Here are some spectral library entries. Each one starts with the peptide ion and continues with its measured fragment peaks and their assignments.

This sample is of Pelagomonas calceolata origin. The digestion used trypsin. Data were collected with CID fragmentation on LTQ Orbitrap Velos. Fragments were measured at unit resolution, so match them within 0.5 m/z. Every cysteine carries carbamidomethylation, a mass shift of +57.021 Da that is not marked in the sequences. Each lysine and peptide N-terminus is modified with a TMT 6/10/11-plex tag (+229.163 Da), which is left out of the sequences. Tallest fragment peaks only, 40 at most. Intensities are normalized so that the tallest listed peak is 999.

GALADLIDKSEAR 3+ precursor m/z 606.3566
230.1 95
246.2 282 y2
410.3 460 y5++
411.0 117
471.3 83 b3
542.4 79 b4
546.5 44
553.0 793
570.5 47
574.4 105
580.2 42
581.1 999 y8++
582.1 48
657.5 605 b5
658.4 179 b5 iso1
678.7 91 b9++
722.2 90 b10++
730.7 46 y11++
754.3 45
755.1 69
762.6 110
763.6 75
765.9 42 y12++
770.6 85 b6
772.6 85
773.2 87
777.5 52 b11-H2O++
778.2 45
786.1 67
786.9 791 b11++
794.5 43
795.1 61
821.6 76
822.7 271
830.0 107
830.7 350
832.1 674
915.7 70
998.7 165 b8
999.7 88 b8 iso1
Probability correct: 99%

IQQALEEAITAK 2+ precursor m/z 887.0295
343.1 423 b1
376.2 590 y1
447.3 440 y2
471.3 408 b2
472.2 180
548.3 999 y3
571.4 184 a3
599.3 687 b3
661.4 368 y4
670.4 692 b4
671.4 252 b4 iso1
732.5 584 y5
733.5 203 y5 iso1
783.5 609 b5
784.5 219 b5 iso1
829.5 208
843.6 299 y6-H2O
861.6 312 y6
912.6 600 b6
990.6 506 y7
991.6 252 y7 iso1
1041.6 640 b7
1042.6 291 b7 iso1
1103.7 404 y8
1104.7 237 y8 iso1
1112.7 702 b8
1113.7 395 b8 iso1
1174.8 351 y9
1175.8 270 y9 iso1
1225.8 408 b9
1226.8 301 b9 iso1
1302.8 190 y10
1414.0 187 y11-NH3
1430.8 276 y11
1431.9 210 y11 iso1
1614.9 317
1616.0 567
1617.0 361
1618.0 339
1619.0 347
Probability correct: 99%